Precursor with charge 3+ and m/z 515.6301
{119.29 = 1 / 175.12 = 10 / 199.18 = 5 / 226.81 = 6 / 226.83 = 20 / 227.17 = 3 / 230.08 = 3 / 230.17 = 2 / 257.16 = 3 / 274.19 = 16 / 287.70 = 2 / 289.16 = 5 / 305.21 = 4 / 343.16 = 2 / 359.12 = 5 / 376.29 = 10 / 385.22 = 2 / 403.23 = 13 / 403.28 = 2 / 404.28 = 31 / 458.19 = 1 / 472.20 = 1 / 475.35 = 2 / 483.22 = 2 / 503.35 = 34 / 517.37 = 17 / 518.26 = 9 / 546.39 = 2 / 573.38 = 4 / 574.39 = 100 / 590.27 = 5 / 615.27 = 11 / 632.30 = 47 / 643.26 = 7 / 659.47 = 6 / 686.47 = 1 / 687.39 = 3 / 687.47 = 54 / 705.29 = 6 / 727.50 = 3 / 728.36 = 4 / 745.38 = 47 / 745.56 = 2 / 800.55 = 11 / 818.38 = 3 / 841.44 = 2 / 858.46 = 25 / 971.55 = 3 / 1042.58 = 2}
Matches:
1. (+304.21)-VLPIIDWDNR	99%
PTMs: a TMTpro tag on the N-terminus | Calculated mass: 1543.8683 Da | Matched intensity: 17% | Cleavages seen: 7 of 9 | Neutral mass: 1543.868 Da
Assignments: 404.28 is b1, 517.37 is b2, 175.12 is y1, 376.29 is a1, 705.29 is y5, 289.16 is y2, 590.27 is y4, 305.21 is cleaved tag, 818.38 is y6, 727.50 is b4
Another precursor seems to contribute: (+304.21)-VVAILLNDEVR/3 at m/z 515.65, with 274.19 is y2, 403.23 is y3, 503.35 is b2, 518.26 is y4, 574.39 is b3, 632.30 is y5, 687.47 is b4, 745.38 is y6, 800.55 is b5, 858.46 is y7, 971.55 is y8, 1042.58 is y9

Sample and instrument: The digestion used trypsin. Mass spectrometer: Orbitrap Fusion Lumos.